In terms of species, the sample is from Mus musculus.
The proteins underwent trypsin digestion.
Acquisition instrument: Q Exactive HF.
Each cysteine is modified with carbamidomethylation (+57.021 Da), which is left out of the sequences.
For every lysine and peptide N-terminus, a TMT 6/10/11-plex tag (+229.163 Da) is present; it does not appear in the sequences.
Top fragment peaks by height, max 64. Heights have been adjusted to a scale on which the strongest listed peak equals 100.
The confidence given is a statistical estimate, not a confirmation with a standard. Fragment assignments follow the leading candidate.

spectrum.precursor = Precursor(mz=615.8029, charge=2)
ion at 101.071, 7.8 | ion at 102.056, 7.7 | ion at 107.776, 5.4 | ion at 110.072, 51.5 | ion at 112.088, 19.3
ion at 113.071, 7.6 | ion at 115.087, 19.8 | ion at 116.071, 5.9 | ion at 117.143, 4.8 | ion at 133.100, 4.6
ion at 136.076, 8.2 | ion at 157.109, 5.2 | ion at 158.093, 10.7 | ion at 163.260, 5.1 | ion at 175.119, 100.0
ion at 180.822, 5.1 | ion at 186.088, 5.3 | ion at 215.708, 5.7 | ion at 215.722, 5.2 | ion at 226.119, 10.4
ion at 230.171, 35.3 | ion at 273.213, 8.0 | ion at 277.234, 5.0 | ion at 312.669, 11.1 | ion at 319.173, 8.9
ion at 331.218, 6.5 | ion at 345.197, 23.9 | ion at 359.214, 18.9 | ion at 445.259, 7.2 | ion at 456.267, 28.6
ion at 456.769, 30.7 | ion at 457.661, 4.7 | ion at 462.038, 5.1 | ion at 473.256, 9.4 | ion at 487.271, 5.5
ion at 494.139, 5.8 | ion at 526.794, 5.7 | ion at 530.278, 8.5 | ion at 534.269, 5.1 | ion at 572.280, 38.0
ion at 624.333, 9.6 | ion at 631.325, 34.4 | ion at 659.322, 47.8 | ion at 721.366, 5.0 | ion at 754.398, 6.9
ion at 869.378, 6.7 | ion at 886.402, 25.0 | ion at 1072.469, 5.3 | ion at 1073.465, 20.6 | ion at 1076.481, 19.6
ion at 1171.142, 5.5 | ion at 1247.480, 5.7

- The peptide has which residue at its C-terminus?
  Arginine, R.

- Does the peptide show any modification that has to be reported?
  No reportable modification.

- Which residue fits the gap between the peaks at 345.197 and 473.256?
  Subtraction gives 128.059, which matches the residue mass of glutamine (Q) (128.059).

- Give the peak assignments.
  101.071	imm(Q)
102.056	imm(E)
112.088	imm(R-17)
157.109	y1-18
158.093	y1-17
175.119	y1
230.171	cleaved tag
345.197	b1
445.259	a2
473.256	b2
530.278	b3
572.280	y5
631.325	a4
659.322	b4
869.378	y8-17
886.402	y8

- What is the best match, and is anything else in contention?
  1. DQGEPQGDR (confidence 0.95)

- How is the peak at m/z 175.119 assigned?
  m/z 175.119 is due to y1, that is, the last residue (R), charge 1+.

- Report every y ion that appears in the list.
  y1, y5 and y8.

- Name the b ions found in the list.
  b1, b2, b3 and b4.

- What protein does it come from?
  Ankyrin repeat and SOCS box protein 10 (Asb10, Q91ZT7), residues 12 to 20.